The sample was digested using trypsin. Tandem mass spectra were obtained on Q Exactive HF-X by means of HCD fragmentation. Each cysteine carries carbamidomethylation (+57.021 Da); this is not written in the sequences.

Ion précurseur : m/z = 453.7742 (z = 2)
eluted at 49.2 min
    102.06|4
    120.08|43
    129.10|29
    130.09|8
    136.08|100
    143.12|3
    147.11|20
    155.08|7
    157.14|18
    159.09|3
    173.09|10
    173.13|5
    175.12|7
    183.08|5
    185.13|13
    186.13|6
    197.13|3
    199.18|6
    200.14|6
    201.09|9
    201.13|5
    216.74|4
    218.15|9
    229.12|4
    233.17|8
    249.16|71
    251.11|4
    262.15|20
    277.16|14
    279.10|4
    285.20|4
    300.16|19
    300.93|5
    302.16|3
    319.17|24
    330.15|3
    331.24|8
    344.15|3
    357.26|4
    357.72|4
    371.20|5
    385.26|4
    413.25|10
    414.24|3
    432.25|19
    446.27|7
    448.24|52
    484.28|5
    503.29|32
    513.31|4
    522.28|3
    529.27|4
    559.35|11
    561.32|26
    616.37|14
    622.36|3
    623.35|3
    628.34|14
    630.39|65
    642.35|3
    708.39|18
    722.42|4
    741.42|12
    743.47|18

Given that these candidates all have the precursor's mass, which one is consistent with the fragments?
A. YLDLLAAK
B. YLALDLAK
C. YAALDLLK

Pick B, YLALDLAK. Matching b and y ions: 5 for A, 8 for B and 2 for C.

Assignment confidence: 0.99
Peak assignments: immonium Y at 136.08; a2 at 249.16; y6 at 630.39; y1-H2O at 129.10; y1 at 147.11; internal ALD at 300.16; y7 at 743.47; b2 at 277.16; y5 at 559.35; internal LALD at 413.25; y2 at 218.15; y1-NH3 at 130.09; y3 at 331.24; y4 at 446.27; y2-H2O at 200.14; y2-NH3 at 201.13
Likely also present: VGKVEDILALGDK [z=3] - b3 at 285.20; y3 at 319.17; y4 at 432.25; y5 at 503.29; b5 at 513.31; y6 at 616.37; b6 at 628.34; b7 at 741.42